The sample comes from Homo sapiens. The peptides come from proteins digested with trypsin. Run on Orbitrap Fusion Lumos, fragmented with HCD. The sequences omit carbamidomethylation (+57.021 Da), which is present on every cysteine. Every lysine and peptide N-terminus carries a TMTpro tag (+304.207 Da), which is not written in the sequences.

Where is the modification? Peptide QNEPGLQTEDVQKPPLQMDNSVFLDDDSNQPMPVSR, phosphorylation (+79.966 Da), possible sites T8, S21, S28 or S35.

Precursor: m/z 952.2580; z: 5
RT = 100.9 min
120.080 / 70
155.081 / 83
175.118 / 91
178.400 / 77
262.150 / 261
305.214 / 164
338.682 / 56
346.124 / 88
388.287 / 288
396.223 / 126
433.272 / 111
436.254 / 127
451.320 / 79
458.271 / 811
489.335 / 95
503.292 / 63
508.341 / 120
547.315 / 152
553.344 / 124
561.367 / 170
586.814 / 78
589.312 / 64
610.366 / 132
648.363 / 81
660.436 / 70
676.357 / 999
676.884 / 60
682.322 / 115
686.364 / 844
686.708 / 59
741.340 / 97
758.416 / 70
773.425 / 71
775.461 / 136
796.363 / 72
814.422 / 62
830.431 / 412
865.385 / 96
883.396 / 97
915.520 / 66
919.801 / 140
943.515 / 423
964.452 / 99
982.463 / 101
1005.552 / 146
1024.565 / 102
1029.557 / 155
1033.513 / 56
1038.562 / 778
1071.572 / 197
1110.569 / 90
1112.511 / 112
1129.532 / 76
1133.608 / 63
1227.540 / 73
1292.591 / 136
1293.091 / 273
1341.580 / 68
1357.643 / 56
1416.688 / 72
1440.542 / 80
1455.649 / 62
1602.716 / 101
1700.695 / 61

It sits on S28: QNEPGLQTEDVQKPPLQMDNSVFLDDDS(ph)NQPMPVSR. The fragment evidence, y12 at 1440.542 and y14 at 1700.695, agrees with S28 but not with S21. The signal assigned to y2 at 262.150, y4 at 458.271 and y6 at 686.364 is compatible with S28 and not with S35. S28 fits b13²⁺ at 1038.562, b10 at 1416.688 and y12 at 1440.542; the alternative, T8, fails to.

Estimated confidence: 99%
Fragment annotation: {"y1": 175.118, "y2": 262.150, "y4": 458.271, "y5": 589.312, "y6": 686.364, "y7": 814.422, "y12": 1440.542, "y14": 1700.695, "y23²⁺": 1341.580, "b1": 433.272, "b2": 547.315, "b3": 676.357, "b5": 830.431, "b6": 943.515, "b7": 1071.572, "b10": 1416.688, "b13²⁺": 1038.562, "y10-H3PO4": 1112.511, "y11-H3PO4": 1227.540, "y13-H3PO4": 1455.649, "y14-H3PO4": 1602.716, "y23-H3PO4²⁺": 1292.591, "b13-H2O²⁺": 1029.557, "a3": 648.363, "a6": 915.520, "internal-PG": 155.081, "internal-TED": 346.124, "internal-PGLQ": 396.223, "internal-PPLQ": 436.254, "internal-QK": 561.367, "internal-VQK": 660.436, "internal-PPLQMD": 682.322, "internal-DVQK": 775.461, "immonium F": 120.080, "intact tag": 305.214, "y23-H3PO4²⁺ 13C": 1293.091}